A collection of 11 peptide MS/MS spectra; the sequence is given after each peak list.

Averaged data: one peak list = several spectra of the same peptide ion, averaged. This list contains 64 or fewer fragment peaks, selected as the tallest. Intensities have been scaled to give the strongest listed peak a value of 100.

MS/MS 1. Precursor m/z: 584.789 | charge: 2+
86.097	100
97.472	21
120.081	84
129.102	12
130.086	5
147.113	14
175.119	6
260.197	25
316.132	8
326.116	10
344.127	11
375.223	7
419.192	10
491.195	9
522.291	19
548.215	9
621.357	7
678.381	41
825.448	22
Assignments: 147.113 [y1] | 260.197 [y2] | 375.223 [y3] | 522.291 [y4] | 621.357 [y5] | 678.381 [y6] | 825.448 [y7] | 344.127 [b3] | 491.195 [b4] | 548.215 [b5] | 129.102 [y1-H2O] | 130.086 [y1-NH3] | 326.116 [b3-H2O] | 316.132 [a3] | 419.192 [internal GVFD] | 86.097 [imm L/I] | 120.081 [imm F]
Leading candidate: C(pyrocam)SIFGVFDIK
P(correct): 99%
Alternative assignments: none close

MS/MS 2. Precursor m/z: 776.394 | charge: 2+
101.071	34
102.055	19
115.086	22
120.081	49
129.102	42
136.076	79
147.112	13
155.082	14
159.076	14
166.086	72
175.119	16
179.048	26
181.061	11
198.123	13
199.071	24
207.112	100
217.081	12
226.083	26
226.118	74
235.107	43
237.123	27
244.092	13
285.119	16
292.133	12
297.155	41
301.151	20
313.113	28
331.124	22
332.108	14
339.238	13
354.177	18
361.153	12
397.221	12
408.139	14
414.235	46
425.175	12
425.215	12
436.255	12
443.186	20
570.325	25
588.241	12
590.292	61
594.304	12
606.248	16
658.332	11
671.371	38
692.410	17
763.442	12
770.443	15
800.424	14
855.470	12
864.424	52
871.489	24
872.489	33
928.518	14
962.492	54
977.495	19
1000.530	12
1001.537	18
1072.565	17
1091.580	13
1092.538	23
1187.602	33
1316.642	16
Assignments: 166.086 [y1] | 237.123 [y2] | 590.292 [y6] | 800.424 [y8] | 928.518 [y9] | 1091.580 [y10] | 159.076 [b2] | 962.492 [b9] | 1187.602 [b11] | 594.304 [b11²⁺] | 658.332 [b13²⁺] | 443.186 [b5-H2O] | 606.248 [b6-H2O] | 297.155 [internal PQA] | 339.238 [internal KPL] | 354.177 [internal PQAG] | 425.215 [internal PQAGA] | 436.255 [internal PLPQ] | 101.071 [imm Q] | 120.081 [imm F] | 136.076 [imm Y]
Leading candidate: ASNSTYKPLPQAGAF
P(correct): 99%
Alternative assignments: none close

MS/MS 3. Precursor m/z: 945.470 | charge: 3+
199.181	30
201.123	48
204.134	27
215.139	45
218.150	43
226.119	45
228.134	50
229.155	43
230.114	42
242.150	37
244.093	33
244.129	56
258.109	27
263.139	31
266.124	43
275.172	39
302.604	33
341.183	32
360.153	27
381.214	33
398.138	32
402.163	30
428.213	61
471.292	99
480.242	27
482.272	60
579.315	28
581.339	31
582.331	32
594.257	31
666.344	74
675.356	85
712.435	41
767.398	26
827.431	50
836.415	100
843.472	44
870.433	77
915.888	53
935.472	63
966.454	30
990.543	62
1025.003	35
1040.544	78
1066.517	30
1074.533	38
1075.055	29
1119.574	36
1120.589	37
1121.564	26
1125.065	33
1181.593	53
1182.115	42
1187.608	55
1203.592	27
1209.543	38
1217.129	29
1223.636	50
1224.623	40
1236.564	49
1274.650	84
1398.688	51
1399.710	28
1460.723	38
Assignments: 482.272 [y4] | 581.339 [y5] | 1025.003 [y18²⁺] | 1074.533 [y19²⁺] | 1125.065 [y20²⁺] | 1181.593 [y21²⁺] | 1217.129 [y22²⁺] | 402.163 [b4] | 990.543 [y9-H2O]
Leading candidate: DAQSALTVSETTFGRDFNEALVHQVV
P(correct): 90%
Alternative assignments: none close

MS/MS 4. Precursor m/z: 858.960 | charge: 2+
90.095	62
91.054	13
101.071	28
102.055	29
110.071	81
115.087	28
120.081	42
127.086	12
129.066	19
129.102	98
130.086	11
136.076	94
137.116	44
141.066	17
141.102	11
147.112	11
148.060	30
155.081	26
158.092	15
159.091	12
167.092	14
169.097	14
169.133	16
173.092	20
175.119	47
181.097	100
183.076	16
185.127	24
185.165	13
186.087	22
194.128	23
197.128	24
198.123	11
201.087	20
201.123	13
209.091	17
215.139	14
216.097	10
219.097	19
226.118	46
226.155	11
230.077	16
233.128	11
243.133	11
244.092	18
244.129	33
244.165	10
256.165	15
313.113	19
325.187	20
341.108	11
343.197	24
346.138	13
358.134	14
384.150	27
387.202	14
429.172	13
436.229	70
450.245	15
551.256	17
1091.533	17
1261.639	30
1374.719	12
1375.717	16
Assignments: 175.119 [y1] | 1091.533 [y10] | 1261.639 [y12] | 1374.719 [y13] | 244.129 [b2] | 343.197 [b3] | 158.092 [y1-NH3] | 226.118 [b2-H2O] | 325.187 [b3-H2O] | 102.055 [imm E] | 1375.717 [y13 isotope]
Leading candidate: DKVIGITNEEAISTAR
P(correct): 90%
Alternative assignments: none close

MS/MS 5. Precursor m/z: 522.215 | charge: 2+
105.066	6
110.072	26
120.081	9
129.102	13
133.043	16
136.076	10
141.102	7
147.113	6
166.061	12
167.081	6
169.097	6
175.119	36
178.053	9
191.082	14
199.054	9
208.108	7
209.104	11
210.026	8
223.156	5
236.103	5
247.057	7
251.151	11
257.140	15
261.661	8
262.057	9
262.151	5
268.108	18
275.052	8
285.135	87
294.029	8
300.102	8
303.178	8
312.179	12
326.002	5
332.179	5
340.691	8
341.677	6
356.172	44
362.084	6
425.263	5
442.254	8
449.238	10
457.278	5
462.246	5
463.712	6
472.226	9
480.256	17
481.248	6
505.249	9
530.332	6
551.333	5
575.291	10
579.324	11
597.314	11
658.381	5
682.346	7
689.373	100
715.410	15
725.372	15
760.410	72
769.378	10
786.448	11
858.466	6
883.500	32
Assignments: 175.119 [y1] | 312.179 [y2] | 425.263 [y3] | 261.661 [y4²⁺] | 682.346 [y5] | 341.677 [y5²⁺] | 769.378 [y6] | 275.052 [b2] | 362.084 [b3] | 247.057 [a2] | 110.072 [imm H] | 133.043 [imm C(cam)]
Leading candidate: C(pyrocam)MSC(cam)PLHR
P(correct): 90%
Alternative assignments: none close

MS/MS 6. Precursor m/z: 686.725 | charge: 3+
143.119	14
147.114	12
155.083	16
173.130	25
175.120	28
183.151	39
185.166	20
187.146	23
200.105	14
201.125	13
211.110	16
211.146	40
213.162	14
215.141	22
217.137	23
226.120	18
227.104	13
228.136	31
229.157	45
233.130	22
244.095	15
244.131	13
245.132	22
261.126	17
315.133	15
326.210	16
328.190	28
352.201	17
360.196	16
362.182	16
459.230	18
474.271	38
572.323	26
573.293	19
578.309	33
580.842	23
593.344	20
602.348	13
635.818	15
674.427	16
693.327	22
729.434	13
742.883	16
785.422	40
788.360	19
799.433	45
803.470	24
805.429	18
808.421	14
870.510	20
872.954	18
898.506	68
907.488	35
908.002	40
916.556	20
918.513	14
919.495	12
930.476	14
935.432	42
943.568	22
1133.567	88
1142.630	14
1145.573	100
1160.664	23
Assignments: 147.114 [y1] | 674.427 [y7] | 803.470 [y8] | 916.556 [y9] | 580.842 [y11²⁺] | 785.422 [b7] | 898.506 [b8] | 1142.630 [b10] | 143.119 [a2] | 870.510 [a8]
Leading candidate: AVLREDTIPFLEALKASGK
P(correct): 90%
Alternative assignments: none close

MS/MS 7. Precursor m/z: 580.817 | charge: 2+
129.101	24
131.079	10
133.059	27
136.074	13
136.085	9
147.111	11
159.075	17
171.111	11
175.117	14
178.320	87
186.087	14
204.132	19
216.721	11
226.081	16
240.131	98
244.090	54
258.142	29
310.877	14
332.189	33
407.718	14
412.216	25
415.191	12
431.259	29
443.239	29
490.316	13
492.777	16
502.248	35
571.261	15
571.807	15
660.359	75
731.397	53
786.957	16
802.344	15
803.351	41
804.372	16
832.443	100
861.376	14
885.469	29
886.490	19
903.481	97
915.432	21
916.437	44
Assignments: 147.111 [y1] | 204.132 [y2] | 332.189 [y3] | 431.259 [y4] | 660.359 [y6] | 731.397 [y7] | 832.443 [y8] | 903.481 [y9] | 159.075 [b2] | 258.142 [b3] | 129.101 [y1-H2O] | 407.718 [y8-H2O²⁺] | 885.469 [y9-H2O] | 443.239 [y9-H2O²⁺] | 492.777 [y10-H2O²⁺] | 240.131 [b3-H2O] | 412.216 [b5-H2O] | 131.079 [a2] | 571.807 [prec-H2O²⁺] | 171.111 [internal VA] | 186.087 [internal QG]
Leading candidate: ASVATATQVQGK
P(correct): 99%
Alternative assignments: none close

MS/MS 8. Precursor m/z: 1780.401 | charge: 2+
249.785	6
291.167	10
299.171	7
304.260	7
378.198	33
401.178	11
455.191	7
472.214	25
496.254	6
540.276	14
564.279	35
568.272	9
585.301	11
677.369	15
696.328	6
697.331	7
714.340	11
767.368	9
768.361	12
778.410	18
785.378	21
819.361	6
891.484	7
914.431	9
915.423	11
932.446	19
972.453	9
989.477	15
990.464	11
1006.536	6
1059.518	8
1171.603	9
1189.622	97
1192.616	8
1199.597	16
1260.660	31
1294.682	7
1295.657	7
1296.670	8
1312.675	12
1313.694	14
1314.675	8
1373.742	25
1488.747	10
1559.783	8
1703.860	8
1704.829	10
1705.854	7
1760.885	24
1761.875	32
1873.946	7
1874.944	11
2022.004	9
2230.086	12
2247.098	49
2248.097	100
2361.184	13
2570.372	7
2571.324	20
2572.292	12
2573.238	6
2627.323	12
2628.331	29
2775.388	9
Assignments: 291.167 [y3] | 378.198 [y4] | 564.279 [y5] | 677.369 [y6] | 778.410 [y7] | 891.484 [y8] | 1006.536 [y9] | 1704.829 [y17] | 1761.875 [y18] | 1874.944 [y19] | 2022.004 [y20] | 2248.097 [y22] | 2361.184 [y23] | 2571.324 [y25] | 2628.331 [y26] | 1314.675 [y26²⁺] | 2775.388 [y27] | 401.178 [b4] | 472.214 [b5] | 585.301 [b6] | 714.340 [b7] | 785.378 [b8] | 932.446 [b9] | 989.477 [b10] | 1199.597 [b12] | 1312.675 [b13] | 2230.086 [y22-H2O] | 455.191 [b5-NH3] | 568.272 [b6-NH3] | 696.328 [b7-H2O] | 697.331 [b7-NH3] | 767.368 [b8-H2O] | 768.361 [b8-NH3] | 914.431 [b9-H2O] | 915.423 [b9-NH3] | 972.453 [b10-NH3] | 1294.682 [b13-H2O] | 1295.657 [b13-NH3] | 1171.603 [a12] | 299.171 [internal NAI] | 990.464 [b10 isotope] | 1296.670 [b13-NH3 isotope] | 1313.694 [b13 isotope] | 1705.854 [y17 isotope] | 2572.292 [y25 isotope]
Leading candidate: ASQNAIEAFGPLLPEFLGGSADLAPSN(deam)LTLWSGSK
P(correct): 99%
Alternative assignments: none close

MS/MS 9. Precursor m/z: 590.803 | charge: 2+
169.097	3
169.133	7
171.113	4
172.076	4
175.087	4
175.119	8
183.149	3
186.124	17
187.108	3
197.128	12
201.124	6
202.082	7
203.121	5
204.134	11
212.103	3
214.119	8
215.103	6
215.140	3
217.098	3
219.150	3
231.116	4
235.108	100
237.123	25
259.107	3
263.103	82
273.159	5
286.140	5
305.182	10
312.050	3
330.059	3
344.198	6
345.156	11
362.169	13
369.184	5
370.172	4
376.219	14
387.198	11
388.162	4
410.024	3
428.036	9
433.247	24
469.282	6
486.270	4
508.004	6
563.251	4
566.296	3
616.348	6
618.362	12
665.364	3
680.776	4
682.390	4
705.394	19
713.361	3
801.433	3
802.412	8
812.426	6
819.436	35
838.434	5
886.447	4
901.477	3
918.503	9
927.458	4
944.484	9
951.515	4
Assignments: 237.123 [y2] | 433.247 [y4] | 618.362 [y6] | 705.394 [y7] | 819.436 [y8] | 918.503 [y9] | 263.103 [b2] | 362.169 [b3] | 563.251 [b5] | 944.484 [b9] | 344.198 [y7-H2O²⁺] | 802.412 [y8-NH3] | 901.477 [y9-NH3] | 927.458 [b9-NH3] | 235.108 [a2] | 169.133 [internal PV-CO] | 186.124 [internal GK] | 197.128 [internal PV] | 202.082 [internal NS] | 214.119 [internal VN] | 259.107 [internal NSG] | 273.159 [internal SGK] | 387.198 [internal NSGK]
Leading candidate: DFVNSGKPVFA
P(correct): 99%
Alternative assignments: none close

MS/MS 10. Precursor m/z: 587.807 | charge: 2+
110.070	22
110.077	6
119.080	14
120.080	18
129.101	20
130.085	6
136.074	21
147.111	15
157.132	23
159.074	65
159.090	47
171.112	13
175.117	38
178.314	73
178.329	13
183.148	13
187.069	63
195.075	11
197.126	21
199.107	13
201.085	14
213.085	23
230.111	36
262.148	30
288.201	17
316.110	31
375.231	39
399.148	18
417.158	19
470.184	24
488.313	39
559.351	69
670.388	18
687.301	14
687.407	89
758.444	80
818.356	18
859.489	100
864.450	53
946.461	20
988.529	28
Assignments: 175.117 [y1] | 262.148 [y2] | 375.231 [y3] | 488.313 [y4] | 559.351 [y5] | 687.407 [y6] | 758.444 [y7] | 859.489 [y8] | 988.529 [y9] | 187.069 [b2] | 316.110 [b3] | 417.158 [b4] | 399.148 [b4-H2O] | 470.184 [b5-H2O] | 159.074 [a2] | 201.085 [internal AE]
Leading candidate: DAETAQAIISR
P(correct): 99%
Alternative assignments: none close

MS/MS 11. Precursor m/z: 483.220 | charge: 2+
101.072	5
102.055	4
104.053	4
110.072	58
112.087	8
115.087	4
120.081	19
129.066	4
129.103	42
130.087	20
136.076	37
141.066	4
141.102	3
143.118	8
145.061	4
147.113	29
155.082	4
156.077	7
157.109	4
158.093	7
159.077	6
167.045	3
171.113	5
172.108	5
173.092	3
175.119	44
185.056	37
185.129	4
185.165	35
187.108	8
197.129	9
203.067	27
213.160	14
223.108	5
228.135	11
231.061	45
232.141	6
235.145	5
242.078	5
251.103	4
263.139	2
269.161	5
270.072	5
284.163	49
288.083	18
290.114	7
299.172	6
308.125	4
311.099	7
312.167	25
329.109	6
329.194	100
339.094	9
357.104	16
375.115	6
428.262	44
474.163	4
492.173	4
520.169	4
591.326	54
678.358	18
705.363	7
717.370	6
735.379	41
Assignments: 175.119 [y1] | 232.141 [y2] | 329.194 [y3] | 428.262 [y4] | 591.326 [y5] | 678.358 [y6] | 735.379 [y7] | 231.061 [b2] | 288.083 [b3] | 375.115 [b4] | 157.109 [y1-H2O] | 158.093 [y1-NH3] | 312.167 [y3-NH3] | 717.370 [y7-H2O] | 270.072 [b3-H2O] | 357.104 [b4-H2O] | 520.169 [b5-H2O] | 203.067 [a2] | 145.061 [internal GS] | 155.082 [internal PG] | 197.129 [internal VP] | 223.108 [internal SY-CO] | 235.145 [internal YV-CO] | 251.103 [internal SY] | 263.139 [internal YV] | 290.114 [internal GSY-H2O] | 308.125 [internal GSY] | 112.087 [imm R-NH3] | 136.076 [imm Y]
Leading candidate: DDGSYVPGR
P(correct): 99%
Alternative assignments: none close

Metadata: The sample comes from Escherichia coli. The experiment used HCD for fragmentation.